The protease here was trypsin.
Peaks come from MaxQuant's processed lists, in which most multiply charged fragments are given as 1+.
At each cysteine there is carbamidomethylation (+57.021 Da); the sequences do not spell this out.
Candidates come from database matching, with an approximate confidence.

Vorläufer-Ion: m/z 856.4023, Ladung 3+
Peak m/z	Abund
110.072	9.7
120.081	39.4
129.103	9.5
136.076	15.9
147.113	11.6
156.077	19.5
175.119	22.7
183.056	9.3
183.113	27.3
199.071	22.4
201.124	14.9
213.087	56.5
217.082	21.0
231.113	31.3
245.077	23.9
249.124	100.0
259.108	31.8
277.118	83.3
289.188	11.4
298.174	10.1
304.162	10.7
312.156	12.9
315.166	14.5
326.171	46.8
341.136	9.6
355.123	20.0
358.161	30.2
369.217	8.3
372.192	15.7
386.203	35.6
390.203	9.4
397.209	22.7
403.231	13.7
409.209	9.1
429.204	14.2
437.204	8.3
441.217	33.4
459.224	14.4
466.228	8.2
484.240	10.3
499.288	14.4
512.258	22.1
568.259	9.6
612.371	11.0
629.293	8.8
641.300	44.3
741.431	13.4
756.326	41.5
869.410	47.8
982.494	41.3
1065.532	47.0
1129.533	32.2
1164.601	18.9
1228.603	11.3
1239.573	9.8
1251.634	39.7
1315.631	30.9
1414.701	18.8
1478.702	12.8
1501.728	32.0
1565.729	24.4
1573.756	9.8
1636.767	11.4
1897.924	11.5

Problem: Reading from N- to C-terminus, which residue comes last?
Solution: Arginine, written R.

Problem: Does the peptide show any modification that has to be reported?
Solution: Reportable modification: yes; oxidation on M14.

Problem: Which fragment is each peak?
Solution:
mz,ion
175.119,y1
304.162,y2
441.217,y3
512.258,y4
641.300,y5
756.326,y6
869.410,y7
982.494,y8
1129.533,y9
1228.603,y10
1315.631,y11
1478.702,y12
1565.729,y13
1636.767,y14
277.118,b2
390.203,b3
1065.532,y9-64
1164.601,y10-64
1251.634,y11-64
1414.701,y12-64
1501.728,y13-64
1897.924,y17-64
259.108,b2-18
372.192,b3-18
459.224,b4-18
249.124,a2
183.113,internal LS-18
199.071,internal SE-18
201.124,internal LS
213.087,internal PD
217.082,internal SE
245.077,internal DE
326.171,internal PDL
358.161,internal IDE
397.209,internal PDLA
437.204,internal SYSV
484.240,internal PDLAS
110.072,immonium H
120.081,immonium F
136.076,immonium Y

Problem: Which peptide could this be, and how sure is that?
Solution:
* EFLSEPDLASYSVM(ox)IIDEAHER, probability 0.99

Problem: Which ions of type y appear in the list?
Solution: y1, y2, y3, y4, y5, y6, y7, y8, y9, y10, y11, y12, y13 and y14.

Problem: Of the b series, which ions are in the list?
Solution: b2 and b3.